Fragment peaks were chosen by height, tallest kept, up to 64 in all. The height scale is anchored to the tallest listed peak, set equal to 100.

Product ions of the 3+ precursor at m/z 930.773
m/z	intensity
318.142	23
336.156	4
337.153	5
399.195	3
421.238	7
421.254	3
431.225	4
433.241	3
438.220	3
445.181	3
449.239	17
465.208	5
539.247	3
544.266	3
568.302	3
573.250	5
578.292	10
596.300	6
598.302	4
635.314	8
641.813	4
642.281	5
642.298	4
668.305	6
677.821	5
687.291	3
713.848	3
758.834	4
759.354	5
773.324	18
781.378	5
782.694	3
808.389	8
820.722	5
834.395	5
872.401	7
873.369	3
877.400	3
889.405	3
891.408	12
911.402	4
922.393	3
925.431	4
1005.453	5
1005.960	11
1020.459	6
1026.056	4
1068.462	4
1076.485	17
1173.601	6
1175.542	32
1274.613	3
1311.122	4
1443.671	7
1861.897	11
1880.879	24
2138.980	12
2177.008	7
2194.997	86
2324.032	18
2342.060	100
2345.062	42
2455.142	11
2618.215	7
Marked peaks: 399.195 = y3 +DHK | 642.281 = y5 +QD | 773.324 = y6 +M | 872.401 = y7 +V | 465.208 = y8^2 +G | 1076.485 = y9 +F | 1175.542 = y10 +V | 1274.613 = y11 +V | 891.408 = y16^2 | 1880.879 = y17 +V | 1005.453 = y18^2 +E | 2194.997 = y20 +GQ | 2342.060 = y21 +F | 2455.142 = y22 +L | 2618.215 = y23 +Y | 336.156 = b3 +ATY | 449.239 = b4 +L | 596.300 = b5 +F | 781.378 = b7 +GQ | 1861.897 = b17 | 911.402 = y8-18 | 2177.008 = y20-18 | 2324.032 = y21-18 | 318.142 = b3-18 | 431.225 = b4-18 | 578.292 = b5-18 | 635.314 = b6-18 | 433.241 = int(AYVV) | 1005.960 = y18^2 iso1
Putative peptide: ATYLFGQEVDGTAYVVFGVMQDDHK, 99%
Modifications: none | Chemical formula: C126H184N30O40S | Calculated mass: 2789.3007 Da | Cleavages seen: 15 of 24 | From protein: Complement C3-like (LOC116042833, A0A8C9WYS2)

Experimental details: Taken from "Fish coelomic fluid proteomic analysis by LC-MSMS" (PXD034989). The digestion used trypsin. Instrument for these spectra: timsTOF Pro.